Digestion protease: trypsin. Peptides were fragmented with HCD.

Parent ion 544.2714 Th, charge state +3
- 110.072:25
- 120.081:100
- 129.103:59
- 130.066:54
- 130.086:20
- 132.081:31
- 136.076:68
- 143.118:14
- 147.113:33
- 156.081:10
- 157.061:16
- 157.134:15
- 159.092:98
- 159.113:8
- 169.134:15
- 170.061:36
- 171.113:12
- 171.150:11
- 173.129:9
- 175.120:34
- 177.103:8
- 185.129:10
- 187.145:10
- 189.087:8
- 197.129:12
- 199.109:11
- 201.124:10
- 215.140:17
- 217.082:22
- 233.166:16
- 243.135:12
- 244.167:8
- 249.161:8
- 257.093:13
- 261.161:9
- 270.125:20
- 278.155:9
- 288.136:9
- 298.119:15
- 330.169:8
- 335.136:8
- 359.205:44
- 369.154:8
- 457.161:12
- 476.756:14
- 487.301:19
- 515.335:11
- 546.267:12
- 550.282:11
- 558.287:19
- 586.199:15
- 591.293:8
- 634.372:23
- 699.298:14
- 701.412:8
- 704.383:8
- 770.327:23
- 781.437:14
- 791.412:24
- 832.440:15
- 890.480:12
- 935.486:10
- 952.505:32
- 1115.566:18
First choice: WSELYGNFFKPSR (confidence 99%)
Modified residues: none
Molecular formula: C78H107N19O20
Monoisotopic mass: 1629.7940 Da
Precursor mass error: -1.0 ppm
Matched intensity: 40%
Backbone bonds with an ion: 7 of 12
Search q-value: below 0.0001
Measured neutral mass: 1629.792 Da
Residues the ladder does not order: W1-L4, G6-N7, P11-S12
Matched peaks:
- 110.072:25 (unknown)
- 120.081:100 (imm(F))
- 129.103:59 (unknown)
- 130.066:54 (unknown)
- 130.086:20 (unknown)
- 132.081:31 (unknown)
- 136.076:68 (imm(Y))
- 143.118:14 (unknown)
- 147.113:33 (unknown)
- 156.081:10 (unknown)
- 157.061:16 (unknown)
- 157.134:15 (unknown)
- 159.092:98 (imm(W))
- 159.113:8 (unknown)
- 169.134:15 (unknown)
- 170.061:36 (unknown)
- 171.113:12 (unknown)
- 171.150:11 (unknown)
- 173.129:9 (unknown)
- 175.120:34 (y1)
- 177.103:8 (unknown)
- 185.129:10 (unknown)
- 187.145:10 (unknown)
- 189.087:8 (unknown)
- 197.129:12 (unknown)
- 199.109:11 (unknown)
- 201.124:10 (unknown)
- 215.140:17 (unknown)
- 217.082:22 (unknown)
- 233.166:16 (unknown)
- 243.135:12 (unknown)
- 244.167:8 (unknown)
- 249.161:8 (unknown)
- 257.093:13 (unknown)
- 261.161:9 (unknown)
- 270.125:20 (unknown)
- 278.155:9 (unknown)
- 288.136:9 (unknown)
- 298.119:15 (unknown)
- 330.169:8 (int SEL)
- 335.136:8 (int YGN)
- 359.205:44 (y3)
- 369.154:8 (unknown)
- 457.161:12 (unknown)
- 476.756:14 (y8++)
- 487.301:19 (y4)
- 515.335:11 (unknown)
- 546.267:12 (unknown)
- 550.282:11 (unknown)
- 558.287:19 (y9++)
- 586.199:15 (unknown)
- 591.293:8 (unknown)
- 634.372:23 (y5)
- 699.298:14 (unknown)
- 701.412:8 (unknown)
- 704.383:8 (unknown)
- 770.327:23 (unknown)
- 781.437:14 (y6)
- 791.412:24 (unknown)
- 832.440:15 (unknown)
- 890.480:12 (unknown)
- 935.486:10 (y8-NH3)
- 952.505:32 (y8)
- 1115.566:18 (y9)
Probably mixed in: TPVSLDMLGR/2 at m/z 544.79, with b2 199.109, y5 591.293, y6 704.383, y7 791.412, y8 890.480